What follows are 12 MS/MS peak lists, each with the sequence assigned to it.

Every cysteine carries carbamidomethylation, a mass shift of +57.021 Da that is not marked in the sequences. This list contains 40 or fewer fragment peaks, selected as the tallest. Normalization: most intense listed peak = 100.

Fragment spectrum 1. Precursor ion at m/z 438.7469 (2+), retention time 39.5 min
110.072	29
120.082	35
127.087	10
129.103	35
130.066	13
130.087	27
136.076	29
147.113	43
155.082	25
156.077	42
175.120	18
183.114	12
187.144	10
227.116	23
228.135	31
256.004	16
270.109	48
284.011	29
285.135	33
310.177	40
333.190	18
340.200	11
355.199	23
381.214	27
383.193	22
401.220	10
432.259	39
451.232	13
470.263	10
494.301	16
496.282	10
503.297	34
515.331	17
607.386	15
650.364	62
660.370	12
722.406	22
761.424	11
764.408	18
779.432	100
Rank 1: PGDILAYK
P(correct): 0.99
Precursor mass error: +4.5 ppm; Share of listed intensity explained: 49%; Bonds covered: 7 of 7; Residues whose order the peaks leave open: none
Annotation:
a2 127.087
y1-H2O 129.103
y1-NH3 130.087
immonium Y 136.076
y1 147.113
b2 155.082
b3 270.109
y2 310.177
a4 355.199
y3 381.214
b4 383.193
y4 494.301
b5 496.282
y5 607.386
y6 722.406
y7-H2O 761.424
y7 779.432

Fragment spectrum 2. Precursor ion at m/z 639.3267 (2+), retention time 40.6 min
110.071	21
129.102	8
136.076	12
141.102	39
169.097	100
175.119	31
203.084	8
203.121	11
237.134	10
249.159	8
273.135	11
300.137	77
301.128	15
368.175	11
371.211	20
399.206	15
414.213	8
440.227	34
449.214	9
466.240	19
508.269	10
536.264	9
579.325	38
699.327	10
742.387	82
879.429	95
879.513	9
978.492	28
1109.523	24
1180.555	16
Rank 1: PAMVHYIYQR
P(correct): 0.99
Precursor mass error: +0.1 ppm; Share of listed intensity explained: 75%; Bonds covered: 7 of 9; Residues whose order the peaks leave open: P1-A2, Y8-Q9
Annotation:
immonium H 110.071
immonium Y 136.076
a2 141.102
b2 169.097
y1 175.119
int AM 203.084
int VH 237.134
int HY-CO 273.135
b3 300.137
int HY 301.128
int MVH 368.175
a4 371.211
b4 399.206
int HYI 414.213
y6 2+ 440.227
y3-NH3 449.214
y3 466.240
a5 508.269
b5 536.264
y4 579.325
b6 699.327
y5 742.387

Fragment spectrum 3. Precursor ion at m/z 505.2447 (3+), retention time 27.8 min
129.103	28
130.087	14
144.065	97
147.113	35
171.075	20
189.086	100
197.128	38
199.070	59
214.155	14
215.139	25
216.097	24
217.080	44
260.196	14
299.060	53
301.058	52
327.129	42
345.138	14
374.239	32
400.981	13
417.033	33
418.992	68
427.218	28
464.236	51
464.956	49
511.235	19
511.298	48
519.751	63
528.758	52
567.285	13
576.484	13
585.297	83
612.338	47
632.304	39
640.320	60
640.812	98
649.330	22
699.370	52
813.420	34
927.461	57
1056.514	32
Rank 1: N[Deamidated]TQLENNSTHNLK
P(correct): 0.95
Precursor mass error: -3.0 ppm; Share of listed intensity explained: 64%; Bonds covered: 11 of 12; Residues whose order the peaks leave open: N1-T2
Annotation:
y1-H2O 129.103
y1-NH3 130.087
y1 147.113
a2 189.086
b2-H2O 199.070
b2 217.080
y2 260.196
b3-H2O 327.129
b3 345.138
y3 374.239
y8 2+ 464.236
y4 511.298
y9-H2O 2+ 519.751
y9 2+ 528.758
y10 2+ 585.297
y5 612.338
y11-H2O 2+ 640.320
y11-NH3 2+ 640.812
y11 2+ 649.330
y6 699.370
y7 813.420
y8 927.461
y9 1056.514

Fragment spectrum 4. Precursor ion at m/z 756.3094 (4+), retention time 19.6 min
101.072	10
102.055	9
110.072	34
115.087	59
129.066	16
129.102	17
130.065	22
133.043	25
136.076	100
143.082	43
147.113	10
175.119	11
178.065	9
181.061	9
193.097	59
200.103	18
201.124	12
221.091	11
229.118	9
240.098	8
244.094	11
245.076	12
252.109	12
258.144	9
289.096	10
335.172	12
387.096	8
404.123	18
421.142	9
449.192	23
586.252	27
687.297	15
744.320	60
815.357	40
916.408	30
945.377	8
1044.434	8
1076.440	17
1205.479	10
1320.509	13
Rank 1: AAGYEQSEHNVCQDIDECTAGTHNCR
P(correct): 0.90
Precursor mass error: +1.6 ppm; Share of listed intensity explained: 85%; Bonds covered: 12 of 25; Residues whose order the peaks leave open: Y4-I15, N24-C25
Annotation:
immonium Q 101.072
immonium E 102.055
immonium H 110.072
a2 115.087
int AG 129.066
immonium C(cam) 133.043
immonium Y 136.076
b2 143.082
y1 175.119
int GY-CO 193.097
b3 200.103
int DI-CO 201.124
int GY 221.091
int DI 229.118
int QD 244.094
int DE 245.076
int HN 252.109
int CQ 289.096
int CQD 404.123
y3 449.192
y4 586.252
y5 687.297
y6 744.320
y7 815.357
y8 916.408
y9 1076.440
y10 1205.479
y11 1320.509

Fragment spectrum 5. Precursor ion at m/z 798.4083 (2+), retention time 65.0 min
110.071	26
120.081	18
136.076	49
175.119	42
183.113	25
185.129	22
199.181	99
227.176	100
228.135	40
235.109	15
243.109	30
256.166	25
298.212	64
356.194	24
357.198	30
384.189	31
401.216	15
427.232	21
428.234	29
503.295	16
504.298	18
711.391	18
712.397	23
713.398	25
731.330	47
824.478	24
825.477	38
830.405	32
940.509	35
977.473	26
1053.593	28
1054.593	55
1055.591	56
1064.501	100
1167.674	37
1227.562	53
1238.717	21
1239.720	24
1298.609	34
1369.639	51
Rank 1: ILAAYSFVSENPER
P(correct): 0.99
Precursor mass error: +1.8 ppm; Share of listed intensity explained: 56%; Bonds covered: 9 of 13; Residues whose order the peaks leave open: S9-N11, P12-E13
Annotation:
immonium F 120.081
immonium Y 136.076
y1 175.119
int LA 185.129
a2 199.181
b2 227.176
int AY 235.109
int LAA 256.166
b3 298.212
y3-NH3 384.189
y3 401.216
y6 731.330
y7 830.405
y8 977.473
y9 1064.501
y10 1227.562
y11 1298.609
y12 1369.639

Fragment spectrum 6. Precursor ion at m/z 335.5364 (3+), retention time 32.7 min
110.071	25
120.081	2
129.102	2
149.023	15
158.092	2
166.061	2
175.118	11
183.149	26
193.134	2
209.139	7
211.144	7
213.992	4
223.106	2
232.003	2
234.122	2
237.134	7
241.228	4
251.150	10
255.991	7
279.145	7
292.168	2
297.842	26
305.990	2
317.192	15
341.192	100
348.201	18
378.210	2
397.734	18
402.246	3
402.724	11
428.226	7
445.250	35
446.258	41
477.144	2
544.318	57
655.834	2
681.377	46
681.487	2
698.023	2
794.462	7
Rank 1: LPIHVQAAR
P(correct): 0.99
Precursor mass error: -5.3 ppm; Share of listed intensity explained: 86%; Bonds covered: 7 of 8; Residues whose order the peaks leave open: none
Annotation:
immonium H 110.071
y1-NH3 158.092
y1 175.118
a2 183.149
b2-H2O 193.134
int HV-CO 209.139
b2 211.144
int HV 237.134
int IH 251.150
y8 3+ 297.842
y3 317.192
y6 2+ 341.192
int PIH 348.201
y7 2+ 397.734
y4-NH3 428.226
y4 445.250
y8 2+ 446.258
y5 544.318
y6 681.377
y7 794.462

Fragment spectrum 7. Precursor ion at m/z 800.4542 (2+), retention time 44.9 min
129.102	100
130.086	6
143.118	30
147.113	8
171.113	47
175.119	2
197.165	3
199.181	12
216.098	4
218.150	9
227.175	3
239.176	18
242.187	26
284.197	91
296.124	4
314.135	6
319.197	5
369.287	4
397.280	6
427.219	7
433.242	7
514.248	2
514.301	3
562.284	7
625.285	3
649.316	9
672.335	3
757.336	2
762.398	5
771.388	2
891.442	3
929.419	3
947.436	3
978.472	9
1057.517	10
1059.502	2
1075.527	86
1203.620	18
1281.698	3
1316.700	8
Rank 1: AVIIKPSELSENTAK
P(correct): 0.90
Precursor mass error: +3.7 ppm; Share of listed intensity explained: 92%; Bonds covered: 13 of 14; Residues whose order the peaks leave open: A1-V2
Annotation:
y1-H2O 129.102
y1-NH3 130.086
a2 143.118
y1 147.113
b2 171.113
int II-CO 199.181
int NT 216.098
y2 218.150
int II 227.175
int IK 242.187
b3 284.197
int PSE-H2O 296.124
int PSE 314.135
y3 319.197
a4 369.287
b4 397.280
int PSEL 427.219
y4 433.242
int PSELS 514.248
y5 562.284
y6 649.316
y7 762.398
y8 891.442
y9 978.472
y10-H2O 1057.517
y10 1075.527
y11 1203.620
b12 1281.698
y12 1316.700

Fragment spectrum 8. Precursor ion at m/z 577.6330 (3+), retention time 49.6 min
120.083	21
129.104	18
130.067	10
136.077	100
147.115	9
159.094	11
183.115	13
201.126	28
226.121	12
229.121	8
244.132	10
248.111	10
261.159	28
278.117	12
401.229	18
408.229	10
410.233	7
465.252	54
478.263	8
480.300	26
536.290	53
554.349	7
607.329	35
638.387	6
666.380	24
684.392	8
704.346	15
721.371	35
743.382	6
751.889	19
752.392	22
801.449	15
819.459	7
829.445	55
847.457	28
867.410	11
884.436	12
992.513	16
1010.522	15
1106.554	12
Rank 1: [Carbamyl]-GIRKWYYNAAGFNK
P(correct): 0.98
Precursor mass error: +4.8 ppm; Share of listed intensity explained: 55%; Bonds covered: 8 of 13; Residues whose order the peaks leave open: G1-Y6
Annotation:
immonium F 120.083
y1-H2O 129.104
immonium Y 136.077
y1 147.115
immonium W 159.094
y2-NH3 244.132
y2 261.159
int YN 278.117
y3 408.229
y4 465.252
y5 536.290
y6 607.329
y7-NH3 704.346
y7 721.371
y8-NH3 867.410
y8 884.436
b7-H2O 992.513

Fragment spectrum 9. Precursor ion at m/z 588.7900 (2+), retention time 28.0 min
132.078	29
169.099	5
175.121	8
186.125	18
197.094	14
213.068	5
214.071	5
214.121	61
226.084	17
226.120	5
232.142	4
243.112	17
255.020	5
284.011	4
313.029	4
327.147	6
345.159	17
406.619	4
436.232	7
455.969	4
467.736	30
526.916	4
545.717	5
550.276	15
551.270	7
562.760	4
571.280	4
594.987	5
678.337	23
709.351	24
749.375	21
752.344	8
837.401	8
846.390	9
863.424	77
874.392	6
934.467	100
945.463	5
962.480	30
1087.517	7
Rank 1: VNVNAQNGFGR isolated at M+1
P(correct): 0.90
Share of listed intensity explained: 49%; Bonds covered: 8 of 10; Residues whose order the peaks leave open: V1-N2, G8-F9
Annotation:
y1 175.121
a2 186.125
b2-NH3 197.094
b2 214.121
y2 232.142
int QN 243.112
y4 436.232
y5 550.276
y6 678.337
y7 749.375
y8-NH3 846.390
y8 863.424
y9-NH3 945.463
y9 962.480

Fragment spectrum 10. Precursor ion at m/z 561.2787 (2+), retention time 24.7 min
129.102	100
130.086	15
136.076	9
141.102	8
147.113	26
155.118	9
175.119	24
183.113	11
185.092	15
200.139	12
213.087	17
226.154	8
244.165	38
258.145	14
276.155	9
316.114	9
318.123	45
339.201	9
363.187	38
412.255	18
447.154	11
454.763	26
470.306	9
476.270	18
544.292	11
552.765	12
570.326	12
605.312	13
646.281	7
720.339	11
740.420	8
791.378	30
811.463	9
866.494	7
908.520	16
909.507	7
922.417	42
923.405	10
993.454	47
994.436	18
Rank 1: KAMADELSEK
P(correct): 0.99
Precursor mass error: -0.5 ppm; Share of listed intensity explained: 56%; Bonds covered: 9 of 9; Residues whose order the peaks leave open: none
Annotation:
y1-H2O 129.102
y1-NH3 130.086
y1 147.113
b2-NH3 183.113
b2 200.139
y2-H2O 258.145
y2 276.155
int ADE 316.114
y3 363.187
int MADE 447.154
y4 476.270
precursor-NH3 2+ 552.765
y5 605.312
b6 646.281
y6 720.339
y7 791.378
y8 922.417
y9 993.454

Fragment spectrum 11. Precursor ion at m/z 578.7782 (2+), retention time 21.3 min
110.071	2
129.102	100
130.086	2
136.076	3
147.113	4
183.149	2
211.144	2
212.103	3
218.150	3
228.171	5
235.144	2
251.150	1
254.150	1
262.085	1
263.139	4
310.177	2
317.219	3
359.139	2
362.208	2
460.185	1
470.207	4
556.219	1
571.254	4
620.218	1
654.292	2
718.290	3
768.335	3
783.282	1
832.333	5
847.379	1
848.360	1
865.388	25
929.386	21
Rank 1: VKPNM[Oxidation]TCYK
P(correct): 0.99
Precursor mass error: +0.2 ppm; Share of listed intensity explained: 88%; Bonds covered: 7 of 8; Residues whose order the peaks leave open: V1-K2
Annotation:
y1-H2O 129.102
y1-NH3 130.086
immonium Y 136.076
y1 147.113
b2-NH3 211.144
b2 228.171
y2 310.177
int PNM[Oxidation] 359.139
int PNM[Oxidation]T 460.185
y3 470.207
y4 571.254
int PNM[Oxidation]TC 620.218
y5-CH4SO 654.292
y5 718.290
y6-CH4SO 768.335
int PNM[Oxidation]TCY 783.282
y6 832.333
b7 847.379
y7-CH4SO 865.388
y7 929.386

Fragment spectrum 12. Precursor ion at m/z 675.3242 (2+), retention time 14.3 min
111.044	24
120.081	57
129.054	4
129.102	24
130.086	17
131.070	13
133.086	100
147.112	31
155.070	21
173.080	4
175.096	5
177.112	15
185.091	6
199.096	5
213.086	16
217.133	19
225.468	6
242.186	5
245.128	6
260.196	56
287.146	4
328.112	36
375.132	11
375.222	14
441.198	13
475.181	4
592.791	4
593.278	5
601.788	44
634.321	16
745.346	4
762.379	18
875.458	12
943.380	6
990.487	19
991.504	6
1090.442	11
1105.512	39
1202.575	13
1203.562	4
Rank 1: FPDDLQCVDLK
P(correct): 0.99
Precursor mass error: +0.4 ppm; Share of listed intensity explained: 69%; Bonds covered: 9 of 10; Residues whose order the peaks leave open: C7-V8
Annotation:
immonium F 120.081
y1-H2O 129.102
y1-NH3 130.086
y1 147.112
int PD-CO 185.091
int PD 213.086
a2 217.133
y2-H2O 242.186
b2 245.128
y2 260.196
int PDD 328.112
int CVD 375.132
y3 375.222
int PDDL 441.198
b4 475.181
y10-NH3 2+ 593.278
y10 2+ 601.788
y5 634.321
y6-NH3 745.346
y6 762.379
y7 875.458
y8 990.487
b9 1090.442
y9 1105.512
y10 1202.575

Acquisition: The sample was prepared from Homo sapiens. The fragments were produced by HCD.